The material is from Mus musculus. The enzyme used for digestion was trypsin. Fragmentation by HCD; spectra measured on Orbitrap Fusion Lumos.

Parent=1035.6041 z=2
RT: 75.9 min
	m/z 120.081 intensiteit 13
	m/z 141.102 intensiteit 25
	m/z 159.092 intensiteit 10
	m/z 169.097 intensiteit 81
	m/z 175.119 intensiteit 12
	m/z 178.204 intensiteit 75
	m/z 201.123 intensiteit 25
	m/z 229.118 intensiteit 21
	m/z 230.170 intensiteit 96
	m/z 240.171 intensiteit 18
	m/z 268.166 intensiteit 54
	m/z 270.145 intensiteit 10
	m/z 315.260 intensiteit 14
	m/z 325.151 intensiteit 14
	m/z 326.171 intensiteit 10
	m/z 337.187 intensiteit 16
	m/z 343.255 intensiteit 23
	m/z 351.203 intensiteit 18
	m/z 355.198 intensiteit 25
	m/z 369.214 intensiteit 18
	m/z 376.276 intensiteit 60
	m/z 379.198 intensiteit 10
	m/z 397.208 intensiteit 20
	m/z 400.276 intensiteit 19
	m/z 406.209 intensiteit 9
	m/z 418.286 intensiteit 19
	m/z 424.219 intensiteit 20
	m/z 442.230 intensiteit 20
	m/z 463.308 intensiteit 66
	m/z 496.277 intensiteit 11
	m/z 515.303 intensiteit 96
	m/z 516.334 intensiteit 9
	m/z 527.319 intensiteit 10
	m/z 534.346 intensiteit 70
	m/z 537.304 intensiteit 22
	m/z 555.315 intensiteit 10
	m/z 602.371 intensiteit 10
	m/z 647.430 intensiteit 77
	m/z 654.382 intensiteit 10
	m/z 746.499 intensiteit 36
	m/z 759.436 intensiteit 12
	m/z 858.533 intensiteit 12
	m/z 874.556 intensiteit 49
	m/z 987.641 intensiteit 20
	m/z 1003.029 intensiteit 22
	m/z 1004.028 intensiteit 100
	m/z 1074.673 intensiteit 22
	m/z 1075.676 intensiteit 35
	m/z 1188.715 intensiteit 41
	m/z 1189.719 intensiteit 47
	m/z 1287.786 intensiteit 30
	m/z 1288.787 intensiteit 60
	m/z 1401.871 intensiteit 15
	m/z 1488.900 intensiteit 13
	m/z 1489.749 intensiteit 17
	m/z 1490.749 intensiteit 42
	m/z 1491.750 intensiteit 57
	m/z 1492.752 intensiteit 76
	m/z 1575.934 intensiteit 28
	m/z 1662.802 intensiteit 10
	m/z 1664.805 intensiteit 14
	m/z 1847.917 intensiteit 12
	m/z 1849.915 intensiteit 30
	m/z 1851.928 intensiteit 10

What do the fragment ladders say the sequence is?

A neutral mass of 2069.194 Da follows from the precursor at m/z 1035.6041 with charge 2+.

With water plus a proton (19.018) as the starting point, the y ladder from the C-terminus reads:
y1 376.276: +357.258 = K(+229.16)
y2 463.308: +87.032 = S
y3 534.346: +71.038 = A
y4 647.430: +113.084 = L/I
y5 746.499: +99.069 = V
y6 874.556: +128.057 = Q
y7 987.641: +113.085 = L/I
y8 1074.673: +87.032 = S
y9 1188.715: +114.042 = N
y10 1287.786: +99.071 = V
Remaining mass between the last y ion and MH+: 782.41 = a gap, left open

Beginning at a proton (1.007), read the b ions from the N-terminus:
b2 229.118: +228.111 = a gap that fits D + L/I, or E + V, or M + P (order open)
b3 326.171: +97.053 = P
b4 397.208: +71.037 = A
b5 496.277: +99.069 = V

Across the two ladders, b 496.277 to the complement of y 1287.786: 287.15 = a gap that fits M + R, or T + W (order open)

Putting the steps together: [228.111 Da]PAV[287.15 Da]VNSLQVLASK[TMT6plex]. This is not a full sequence. Leu and Ile weigh the same, so both are written L.

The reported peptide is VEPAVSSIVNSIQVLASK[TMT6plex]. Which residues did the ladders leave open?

Gap 228.111 -> VE (228.111)
Gap 287.15 -> SSI (287.148)
Its calculated mass is 2069.194 Da, and the precursor gives 2069.194.

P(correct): 0.99
Ions assigned: a2+ = 201.123, b2+ = 229.118, cleaved tag = 230.170, internal PAV = 268.166, b3+ = 326.171, internal PAVS = 355.198, a4+ = 369.214, y1+ = 376.276, b4-H2O+ = 379.198, b4+ = 397.208, internal PAVSS = 442.230, y2+ = 463.308, b5+ = 496.277, y3-H2O+ = 516.334, y3+ = 534.346, internal PAVSSI = 555.315, y4+ = 647.430, y5+ = 746.499, y6+ = 874.556, y7+ = 987.641, y8+ = 1074.673, y9+ = 1188.715, y9+ 13C = 1189.719, y10+ = 1287.786